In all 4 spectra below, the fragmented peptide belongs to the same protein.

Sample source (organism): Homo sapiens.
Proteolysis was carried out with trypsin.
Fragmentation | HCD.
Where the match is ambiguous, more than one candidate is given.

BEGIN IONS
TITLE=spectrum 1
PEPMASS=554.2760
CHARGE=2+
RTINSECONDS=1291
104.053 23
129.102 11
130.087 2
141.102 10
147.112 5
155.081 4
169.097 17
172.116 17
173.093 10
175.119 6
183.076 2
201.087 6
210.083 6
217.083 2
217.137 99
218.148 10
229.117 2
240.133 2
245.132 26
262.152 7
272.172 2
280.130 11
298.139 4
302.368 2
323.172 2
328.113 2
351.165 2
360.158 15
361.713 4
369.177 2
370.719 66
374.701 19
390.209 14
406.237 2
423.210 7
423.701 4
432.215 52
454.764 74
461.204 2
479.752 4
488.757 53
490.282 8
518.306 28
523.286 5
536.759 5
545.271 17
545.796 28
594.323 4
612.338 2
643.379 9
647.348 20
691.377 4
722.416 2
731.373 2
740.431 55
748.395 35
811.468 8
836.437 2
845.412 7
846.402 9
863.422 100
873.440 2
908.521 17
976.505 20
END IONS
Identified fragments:
* 863.422 = y_7
* 217.137 = a_2
* 488.757 = y_8++
* 432.215 = y_7++
* 748.395 = y_6
* 518.306 = y_4
* 245.132 = b_2
* 104.053 = Imm-M
* 647.348 = y_5
* 976.505 = y_8
* 374.701 = y_6++
* 545.271 = prec-H2O++
* 360.158 = b_3
* 390.209 = y_3
* 846.402 = b_7
* 423.210 = y_7-H2O++
* 262.152 = y_2
* 845.412 = y_7-H2O
* 175.119 = y_1
* 479.752 = y_8-H2O++
* 423.701 = b_7++
* 351.165 = b_6-NH3++
* 461.204 = b_4
* 217.083 = internal-DT
* 229.117 = internal-LD
* 731.373 = y_6-NH3
Rank 1: MLDTEKQSR
How sure: 99%
Also possible: n/a

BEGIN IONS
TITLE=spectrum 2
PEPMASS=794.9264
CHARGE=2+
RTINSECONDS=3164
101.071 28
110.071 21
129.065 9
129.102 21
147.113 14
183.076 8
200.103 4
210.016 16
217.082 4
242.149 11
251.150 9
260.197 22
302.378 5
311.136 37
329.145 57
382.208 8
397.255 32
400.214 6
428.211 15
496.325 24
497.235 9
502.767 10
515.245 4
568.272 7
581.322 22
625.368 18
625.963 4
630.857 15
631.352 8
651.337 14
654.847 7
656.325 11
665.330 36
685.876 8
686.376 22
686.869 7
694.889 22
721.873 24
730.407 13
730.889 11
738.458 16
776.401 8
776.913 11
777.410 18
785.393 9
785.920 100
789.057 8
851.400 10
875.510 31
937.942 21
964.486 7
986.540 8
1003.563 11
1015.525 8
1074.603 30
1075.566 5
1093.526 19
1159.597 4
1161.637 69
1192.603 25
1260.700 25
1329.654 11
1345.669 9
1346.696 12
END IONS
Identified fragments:
* 785.920 = prec-H2O++
* 1161.637 = y_10
* 329.145 = b_3
* 311.136 = b_3-H2O
* 665.330 = b_12++
* 397.255 = y_3
* 875.510 = y_7
* 1074.603 = y_9
* 101.071 = Imm-Q
* 1192.603 = b_11
* 1260.700 = y_11
* 721.873 = b_13++
* 496.325 = y_4
* 686.376 = y_12-NH3++
* 260.197 = y_2
* 581.322 = y_10++
* 694.889 = y_12++
* 129.102 = y_1-H2O
* 110.071 = Imm-H
* 1093.526 = b_10
* 625.368 = y_5
* 630.857 = y_11++
* 428.211 = b_4
* 147.113 = y_1
* 730.407 = y_13++
* 1003.563 = y_8
* 656.325 = b_12-H2O++
* 1329.654 = b_12
* 851.400 = b_8
* 251.150 = internal-HL
* 497.235 = b_5-H2O
* 986.540 = y_8-NH3
* 183.076 = b_2-H2O
* 685.876 = y_12-H2O++
* 964.486 = b_9
* 568.272 = b_6-H2O
* 200.103 = internal-AQ
* 515.245 = b_5
Rank 1: EAQVSAQHLEVHLK
How sure: 99%
Also possible: n/a

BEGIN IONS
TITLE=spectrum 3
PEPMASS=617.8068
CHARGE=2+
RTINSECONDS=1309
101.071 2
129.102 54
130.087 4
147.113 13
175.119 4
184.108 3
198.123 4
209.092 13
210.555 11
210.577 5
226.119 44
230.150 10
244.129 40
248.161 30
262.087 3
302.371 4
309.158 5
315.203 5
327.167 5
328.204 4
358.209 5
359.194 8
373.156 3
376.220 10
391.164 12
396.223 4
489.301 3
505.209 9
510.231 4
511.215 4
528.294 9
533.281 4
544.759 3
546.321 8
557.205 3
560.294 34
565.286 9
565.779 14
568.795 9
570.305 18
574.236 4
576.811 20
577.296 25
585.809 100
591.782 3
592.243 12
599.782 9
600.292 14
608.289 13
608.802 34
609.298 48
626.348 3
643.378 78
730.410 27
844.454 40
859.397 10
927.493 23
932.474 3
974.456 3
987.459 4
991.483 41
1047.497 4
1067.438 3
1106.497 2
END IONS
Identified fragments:
* 585.809 = prec-CH4SO++
* 643.378 = y_6
* 129.102 = y_1-H2O
* 609.298 = prec-NH3++
* 226.119 = b_2-H2O
* 991.483 = y_9
* 244.129 = b_2
* 844.454 = y_8
* 560.294 = y_10++
* 608.802 = prec-H2O++
* 248.161 = y_2
* 730.410 = y_7
* 927.493 = y_9-CH4SO
* 147.113 = y_1
* 592.243 = b_5
* 391.164 = b_3
* 230.150 = y_2-H2O
* 859.397 = b_8
* 376.220 = y_3
* 505.209 = b_4
* 528.294 = y_10-CH4SO++
* 546.321 = y_5
* 359.194 = y_3-NH3
* 327.167 = b_3-CH4SO
* 358.209 = y_3-H2O
* 396.223 = internal-PGLQ
* 574.236 = b_5-H2O
* 987.459 = b_9
* 130.087 = y_1-NH3
* 262.087 = internal-M[Oxidation]N
* 626.348 = y_6-NH3
* 373.156 = b_3-H2O
* 489.301 = y_4
* 544.759 = b_10++
* 974.456 = y_9-NH3
* 101.071 = Imm-Q
Rank 1: DKM[Oxidation]NSPGLQTK
How sure: 99%
Also possible: n/a

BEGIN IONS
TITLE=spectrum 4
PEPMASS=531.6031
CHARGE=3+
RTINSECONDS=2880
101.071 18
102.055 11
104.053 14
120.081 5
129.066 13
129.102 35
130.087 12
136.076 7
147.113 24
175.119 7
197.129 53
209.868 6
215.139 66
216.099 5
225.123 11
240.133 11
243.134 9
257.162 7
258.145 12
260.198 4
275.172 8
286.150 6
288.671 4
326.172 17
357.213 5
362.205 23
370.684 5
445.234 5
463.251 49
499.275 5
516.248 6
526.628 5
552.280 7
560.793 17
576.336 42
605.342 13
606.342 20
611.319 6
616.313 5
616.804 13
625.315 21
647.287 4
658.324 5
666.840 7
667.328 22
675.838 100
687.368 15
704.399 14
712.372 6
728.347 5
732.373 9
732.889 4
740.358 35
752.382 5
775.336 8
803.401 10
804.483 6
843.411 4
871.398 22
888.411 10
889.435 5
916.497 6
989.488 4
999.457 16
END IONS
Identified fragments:
* 675.838 = y_11++
* 215.139 = a_2
* 463.251 = y_4
* 576.336 = y_5
* 740.358 = b_6-H2O
* 129.102 = y_1-H2O
* 147.113 = y_1
* 362.205 = y_3
* 871.398 = b_7-H2O
* 667.328 = y_11-NH3++
* 625.315 = y_10++
* 101.071 = Imm-Q
* 326.172 = b_3-H2O
* 560.793 = y_9++
* 999.457 = b_8-H2O
* 687.368 = y_6-NH3
* 704.399 = y_6
* 104.053 = Imm-M
* 616.804 = y_10-NH3++
* 130.087 = y_1-NH3
* 258.145 = y_2-NH3
* 225.123 = b_2-H2O
* 102.055 = a_1
* 732.373 = y_12++
* 243.134 = b_2
* 275.172 = y_2
* 552.280 = y_9-NH3++
* 666.840 = y_11-H2O++
* 257.162 = y_2-H2O
* 286.150 = internal-ER
* 611.319 = b_5-H2O
* 216.099 = internal-SQ
* 370.684 = b_6-H2O++
* 288.671 = y_5++
Rank 1: EITEREMQLTSQK
How sure: 99%
Also possible: n/a

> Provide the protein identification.
Citron Rho-interacting kinase (CIT, O14578).